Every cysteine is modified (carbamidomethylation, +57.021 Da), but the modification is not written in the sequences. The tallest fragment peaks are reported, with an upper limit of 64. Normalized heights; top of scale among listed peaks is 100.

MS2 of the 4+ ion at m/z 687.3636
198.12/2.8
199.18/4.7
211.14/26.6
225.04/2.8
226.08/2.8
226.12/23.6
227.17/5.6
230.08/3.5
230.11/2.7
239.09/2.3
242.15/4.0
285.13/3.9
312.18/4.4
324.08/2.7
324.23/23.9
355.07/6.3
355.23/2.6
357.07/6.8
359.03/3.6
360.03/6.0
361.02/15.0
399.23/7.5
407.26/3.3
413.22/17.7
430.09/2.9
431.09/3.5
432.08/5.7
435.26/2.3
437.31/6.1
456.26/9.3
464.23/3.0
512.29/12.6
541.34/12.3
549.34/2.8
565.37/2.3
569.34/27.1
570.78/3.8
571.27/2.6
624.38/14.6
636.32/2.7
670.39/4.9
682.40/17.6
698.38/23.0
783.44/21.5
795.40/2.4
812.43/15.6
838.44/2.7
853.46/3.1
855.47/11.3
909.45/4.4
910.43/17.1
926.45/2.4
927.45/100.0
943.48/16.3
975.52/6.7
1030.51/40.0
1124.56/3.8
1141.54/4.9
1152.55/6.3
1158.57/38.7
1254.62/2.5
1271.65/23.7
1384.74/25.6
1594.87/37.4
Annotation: 312.18: y2 +HR, 413.22: y3 +T, 512.29: y4 +V, 682.40: y6 +GL, 783.44: y7 +T, 943.48: y8 +C, 1030.51: y9 +S, 1158.57: y10 +Q, 1271.65: y11 +L, 636.32: y11++, 1384.74: y12 +L, 1594.87: y14 +PI, 399.23: b3 +RLE, 456.26: b4 +G, 569.34: b5 +I, 698.38: b6 +E, 812.43: b7 +N, 927.45: b8 +D, 464.23: b8++, 1152.55: b10 +PQ, 926.45: y8-NH3, 1141.54: y10-NH3, 570.78: y10-H2O++, 571.27: y10-NH3++, 1254.62: y11-NH3, 853.46: y15-NH3++, 795.40: b7-NH3, 909.45: b8-H2O, 910.43: b8-NH3, 541.34: a5, 670.39: a6, 1124.56: a10, 198.12: int(PQ-CO), 199.18: int(IL-CO), 211.14: int(PI), 226.12: int(PQ), 227.17: int(IL), 230.08: int(ND), 242.15: int(LQ), 324.23: int(PIL), 355.23: int(LLQ), 437.31: int(PILL), 549.34: int(PQPIL), 565.37: int(PILLQ)
Leading candidate: RLEGIENDPQPILLQSCTGLVTHR, 0.99
Chemical formula: C117H196N36O38S | Matched intensity: 85% | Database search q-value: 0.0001 | Precursor neutral mass: 2745.425 Da | Order not shown by the fragments: R1-E3, P9-Q10, P11-I12, G19-L20, H23-R24

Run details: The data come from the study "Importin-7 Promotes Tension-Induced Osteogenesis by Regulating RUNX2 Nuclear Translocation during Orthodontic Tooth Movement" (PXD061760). Material from Rattus norvegicus was analysed. Recorded for this sample: material: bone marrow mesenchymal stem cells (lysate); pull-down: anti-IPO7 antibody; extract: immunoprecipitate. The digesting enzyme was trypsin. Instrument for these spectra: Q Exactive. Charge deconvolution was applied to those fragments whose charge was readable.